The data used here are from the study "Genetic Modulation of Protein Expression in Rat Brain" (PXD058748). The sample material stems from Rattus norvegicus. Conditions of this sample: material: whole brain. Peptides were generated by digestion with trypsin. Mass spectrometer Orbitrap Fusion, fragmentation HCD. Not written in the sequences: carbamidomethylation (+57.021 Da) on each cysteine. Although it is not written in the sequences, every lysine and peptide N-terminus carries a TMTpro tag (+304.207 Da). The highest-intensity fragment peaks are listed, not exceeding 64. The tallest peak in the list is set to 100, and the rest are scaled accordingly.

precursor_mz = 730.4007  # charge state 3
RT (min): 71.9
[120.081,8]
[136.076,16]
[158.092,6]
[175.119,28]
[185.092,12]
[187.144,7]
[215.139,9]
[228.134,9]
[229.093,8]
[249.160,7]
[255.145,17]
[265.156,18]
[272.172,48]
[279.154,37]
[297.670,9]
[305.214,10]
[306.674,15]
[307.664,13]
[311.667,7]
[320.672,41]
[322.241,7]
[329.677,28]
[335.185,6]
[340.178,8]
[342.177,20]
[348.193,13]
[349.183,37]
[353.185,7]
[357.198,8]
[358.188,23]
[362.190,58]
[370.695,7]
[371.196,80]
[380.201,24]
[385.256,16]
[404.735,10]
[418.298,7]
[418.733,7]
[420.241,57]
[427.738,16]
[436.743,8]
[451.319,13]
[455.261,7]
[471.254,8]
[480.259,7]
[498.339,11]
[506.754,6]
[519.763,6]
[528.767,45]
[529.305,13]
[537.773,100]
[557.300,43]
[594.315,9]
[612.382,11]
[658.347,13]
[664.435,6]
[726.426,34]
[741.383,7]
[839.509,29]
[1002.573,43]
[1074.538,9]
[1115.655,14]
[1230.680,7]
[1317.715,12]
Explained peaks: 136.076 (imm Y) | 158.092 (y(1)-17) | 175.119 (y(1)) | 187.144 (internal TL-28) | 215.139 (internal TL) | 228.134 (internal LN) | 229.093 (internal NN) | 255.145 (y(2)-17) | 272.172 (y(2)) | 279.154 (b(2)(2+)) | 305.214 (cleaved tag) | 320.672 (b(3)-18(2+)) | 329.677 (b(3)(2+)) | 342.177 (internal LNN) | 371.196 (b(4)-18(2+)) | 380.201 (b(4)(2+)) | 385.256 (y(3)) | 420.241 (b(1)) | 427.738 (b(5)-18(2+)) | 436.743 (b(5)(2+)) | 455.261 (internal LNNI) | 471.254 (b(6)-18(2+)) | 480.259 (b(6)(2+)) | 498.339 (y(4)) | 528.767 (b(7)-18(2+)) | 529.305 (a(2)) | 537.773 (b(7)(2+)) | 557.300 (b(2)) | 594.315 (b(8)(2+)) | 612.382 (y(5)) | 658.347 (b(3)) | 726.426 (y(6)) | 741.383 (b(4)-18) | 839.509 (y(7)) | 1002.573 (y(8)) | 1074.538 (b(7)) | 1115.655 (y(9)) | 1230.680 (y(10)) | 1317.715 (y(11))
Suggested sequence: DHTTLSDIYLNNIIPR
Confidence in the match: 0.99
Elemental formula: C91[13C]7H158N24[15N]2O30
Precursor error: -0.5 ppm
Intensity explained: 74%
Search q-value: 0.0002
Protein: SLIT-ROBO Rho GTPase-activating protein 2 (Srgap2, D4A208)
Location: 112-127
Taxon: Rattus norvegicus